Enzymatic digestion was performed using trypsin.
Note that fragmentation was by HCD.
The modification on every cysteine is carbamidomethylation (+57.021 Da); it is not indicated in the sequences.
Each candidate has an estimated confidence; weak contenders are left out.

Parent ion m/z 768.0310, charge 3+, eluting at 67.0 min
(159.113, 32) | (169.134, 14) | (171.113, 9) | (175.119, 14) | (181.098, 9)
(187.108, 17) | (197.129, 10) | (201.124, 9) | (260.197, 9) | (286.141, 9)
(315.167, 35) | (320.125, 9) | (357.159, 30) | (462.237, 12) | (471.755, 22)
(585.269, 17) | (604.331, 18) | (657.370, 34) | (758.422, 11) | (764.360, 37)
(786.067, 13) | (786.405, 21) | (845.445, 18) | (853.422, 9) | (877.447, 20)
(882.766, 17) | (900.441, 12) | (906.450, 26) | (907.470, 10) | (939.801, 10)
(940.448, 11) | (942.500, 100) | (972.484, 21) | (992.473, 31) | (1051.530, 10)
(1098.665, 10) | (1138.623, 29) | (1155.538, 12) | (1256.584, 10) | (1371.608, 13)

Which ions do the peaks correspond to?
260.197 -> y2 | 604.331 -> y5 | 764.360 -> y6 | 877.447 -> y7 | 992.473 -> y8 | 1155.538 -> y9 | 1256.584 -> y10 | 1371.608 -> y11 | 187.108 -> b2 | 315.167 -> b3 | 462.237 -> b4 | 159.113 -> a2 | 357.159 -> internal PMQ | 585.269 -> internal PMQLD

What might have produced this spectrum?
SVQFPMQLDTYDLCSQELK, probability 99%
Probable second peptide in the scan: YLFNGQLSAGLPVPSTPQGISR (3+), giving 175.119 -> y1 | 657.370 -> y6 | 845.445 -> y8 | 942.500 -> y9 | 1138.623 -> y11